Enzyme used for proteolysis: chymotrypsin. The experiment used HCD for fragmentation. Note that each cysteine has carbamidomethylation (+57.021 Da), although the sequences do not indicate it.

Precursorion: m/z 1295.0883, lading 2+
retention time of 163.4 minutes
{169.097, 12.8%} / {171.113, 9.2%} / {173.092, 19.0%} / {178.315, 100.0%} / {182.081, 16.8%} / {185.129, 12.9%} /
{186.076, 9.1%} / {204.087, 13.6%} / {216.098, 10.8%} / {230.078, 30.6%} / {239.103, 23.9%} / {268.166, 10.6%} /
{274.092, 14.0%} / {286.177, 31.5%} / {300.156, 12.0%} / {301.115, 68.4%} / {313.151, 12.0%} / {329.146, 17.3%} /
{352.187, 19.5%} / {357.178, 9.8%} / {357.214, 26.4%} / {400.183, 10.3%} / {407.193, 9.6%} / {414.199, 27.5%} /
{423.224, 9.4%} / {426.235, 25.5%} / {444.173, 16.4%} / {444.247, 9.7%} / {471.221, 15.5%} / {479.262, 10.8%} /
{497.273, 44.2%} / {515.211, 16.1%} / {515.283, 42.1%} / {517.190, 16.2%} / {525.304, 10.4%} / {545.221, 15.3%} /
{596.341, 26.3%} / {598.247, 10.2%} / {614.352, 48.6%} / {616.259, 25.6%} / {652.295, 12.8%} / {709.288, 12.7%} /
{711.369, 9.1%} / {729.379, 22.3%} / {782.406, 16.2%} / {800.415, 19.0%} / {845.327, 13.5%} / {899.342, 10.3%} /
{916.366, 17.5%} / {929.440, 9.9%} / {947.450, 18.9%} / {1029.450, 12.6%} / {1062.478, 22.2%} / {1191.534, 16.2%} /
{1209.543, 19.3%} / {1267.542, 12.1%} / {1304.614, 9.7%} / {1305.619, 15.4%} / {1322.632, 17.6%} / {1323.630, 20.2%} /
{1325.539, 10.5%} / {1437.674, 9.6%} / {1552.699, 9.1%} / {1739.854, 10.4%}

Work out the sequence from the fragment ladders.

The precursor at m/z 1295.0883, charge 2+, has a neutral mass of 2588.162 Da.

For the y series, read from the C-terminus and start from water plus a proton (19.018):
y1 182.081: +163.063 = Y
y2 239.103: +57.022 = G
y3 352.187: +113.084 = L/I
y4 423.224: +71.037 = A
y6 652.295: +229.071 = maybe D + N; order not shown
y 1267.542: +615.247 = a stretch of undetermined residues
From the last y ion to the intact peptide (MH+): 1321.63 = a stretch of undetermined residues

From the N-terminus, the b series, with one proton (1.007) as its origin:
b2 173.092: +172.085 = maybe A + T; order not shown
b3 286.177: +113.085 = L/I
b4 357.214: +71.037 = A
b5 444.247: +87.033 = S
b6 515.283: +71.036 = A
b7 614.352: +99.069 = V
b8 729.379: +115.027 = D
b9 800.415: +71.036 = A
b10 947.450: +147.035 = M(+15.99)
b11 1062.478: +115.028 = D
b12 1209.543: +147.065 = F
b13 1322.632: +113.089 = L/I

Sequence with mass gaps: <gap 172.085>LASAVDAM(+15.99)DFL<gap 615.247><gap 229.071>ALGY. L stands for leucine or isoleucine, which have the same mass.

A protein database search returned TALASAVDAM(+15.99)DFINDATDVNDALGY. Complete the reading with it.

TA accounts for the 172.085 gap (calc. 172.085).
NDATDV accounts for the 615.247 gap (calc. 615.250).
ND accounts for the 229.071 gap (calc. 229.070).
Its calculated mass is 2588.159 Da, and the precursor gives 2588.162.

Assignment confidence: near certain, 99%
What each peak is: [(171.11, "int. AV"), (173.09, "b2"), (182.08, "y1"), (185.13, "int. AL"), (230.08, "int. ND"), (239.10, "y2"), (268.17, "b3-18"), (286.18, "b3"), (300.16, "int. DAL"), (301.12, "int. NDA"), (329.15, "int. DVN"), (352.19, "y3"), (357.18, "int. AVDA"), (357.21, "b4"), (400.18, "int. VNDA"), (414.20, "int. INDA"), (423.22, "y4"), (426.24, "b5-18"), (444.17, "int. DVND"), (444.25, "b5"), (497.27, "b6-18"), (515.28, "b6"), (596.34, "b7-18"), (614.35, "b7"), (652.30, "y6"), (711.37, "b8-18"), (729.38, "b8"), (782.41, "b9-18"), (800.42, "b9"), (929.44, "b10-18"), (947.45, "b10"), (1062.48, "b11"), (1191.53, "b12-18"), (1209.54, "b12"), (1267.54, "y12"), (1304.61, "b13-18"), (1305.62, "b13-18 13C"), (1322.63, "b13"), (1323.63, "b13 13C")]